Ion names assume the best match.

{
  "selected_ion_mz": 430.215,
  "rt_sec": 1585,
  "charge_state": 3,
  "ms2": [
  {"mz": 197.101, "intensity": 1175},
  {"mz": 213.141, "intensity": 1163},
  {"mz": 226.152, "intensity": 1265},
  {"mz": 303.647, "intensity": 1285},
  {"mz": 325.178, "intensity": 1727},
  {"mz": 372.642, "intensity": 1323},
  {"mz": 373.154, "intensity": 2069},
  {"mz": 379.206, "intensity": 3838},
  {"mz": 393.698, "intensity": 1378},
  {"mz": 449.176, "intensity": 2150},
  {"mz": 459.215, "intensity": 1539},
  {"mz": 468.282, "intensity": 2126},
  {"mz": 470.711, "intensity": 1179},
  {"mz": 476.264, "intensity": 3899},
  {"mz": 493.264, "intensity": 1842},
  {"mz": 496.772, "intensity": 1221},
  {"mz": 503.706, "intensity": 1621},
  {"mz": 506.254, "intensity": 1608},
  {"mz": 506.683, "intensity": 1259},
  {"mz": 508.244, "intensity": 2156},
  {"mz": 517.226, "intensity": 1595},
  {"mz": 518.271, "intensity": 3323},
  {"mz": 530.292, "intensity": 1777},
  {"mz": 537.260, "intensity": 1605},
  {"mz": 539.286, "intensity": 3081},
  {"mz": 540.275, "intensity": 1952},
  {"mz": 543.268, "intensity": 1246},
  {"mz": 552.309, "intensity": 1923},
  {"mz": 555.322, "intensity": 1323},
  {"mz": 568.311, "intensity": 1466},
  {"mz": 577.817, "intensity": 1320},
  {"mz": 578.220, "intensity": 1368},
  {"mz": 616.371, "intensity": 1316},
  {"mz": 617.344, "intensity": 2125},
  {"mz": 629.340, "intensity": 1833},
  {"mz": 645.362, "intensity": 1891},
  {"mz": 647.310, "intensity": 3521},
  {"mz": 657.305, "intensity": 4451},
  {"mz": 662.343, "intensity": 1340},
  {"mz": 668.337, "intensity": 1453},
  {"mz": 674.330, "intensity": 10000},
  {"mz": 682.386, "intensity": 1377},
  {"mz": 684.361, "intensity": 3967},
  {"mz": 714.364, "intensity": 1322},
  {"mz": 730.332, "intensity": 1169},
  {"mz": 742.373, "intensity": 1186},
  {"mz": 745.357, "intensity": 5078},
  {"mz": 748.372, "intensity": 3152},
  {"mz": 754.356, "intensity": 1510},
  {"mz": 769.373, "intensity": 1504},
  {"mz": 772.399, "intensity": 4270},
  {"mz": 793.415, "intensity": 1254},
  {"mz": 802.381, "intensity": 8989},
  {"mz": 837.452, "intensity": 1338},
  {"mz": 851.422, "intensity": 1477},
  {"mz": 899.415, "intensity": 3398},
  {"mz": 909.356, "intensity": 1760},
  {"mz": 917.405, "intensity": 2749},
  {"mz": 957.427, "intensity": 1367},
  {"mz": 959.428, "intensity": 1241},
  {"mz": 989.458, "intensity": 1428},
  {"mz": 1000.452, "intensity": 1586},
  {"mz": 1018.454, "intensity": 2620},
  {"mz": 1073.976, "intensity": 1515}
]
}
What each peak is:
ion	m/z
y3	379.21
y4	476.26
y6	674.33
y7	745.36
y8	802.38
y9	917.41
y9²⁺	459.22
y10	1018.45
b8	730.33
y6-NH3	657.31
y10-H2O	1000.45
Best hit: KAATDGADT(-h2o)PFGR, probability 85%
Elemental formula: C55H85N17O19
Theoretical neutral mass: 1287.6208 Da
Bond coverage: 8 of 12
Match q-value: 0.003
Protein match: RelA-associated inhibitor (PPP1R13L, Q8WUF5)
Protein's organism: Homo sapiens
Precursor neutral mass: 1287.623 Da

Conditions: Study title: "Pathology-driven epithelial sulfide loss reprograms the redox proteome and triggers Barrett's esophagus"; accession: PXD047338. Origin (species): Homo sapiens. Experimental condition: material: esophageal biopsy. Digestion protease: trypsin. Spectrometer: timsTOF Pro 2.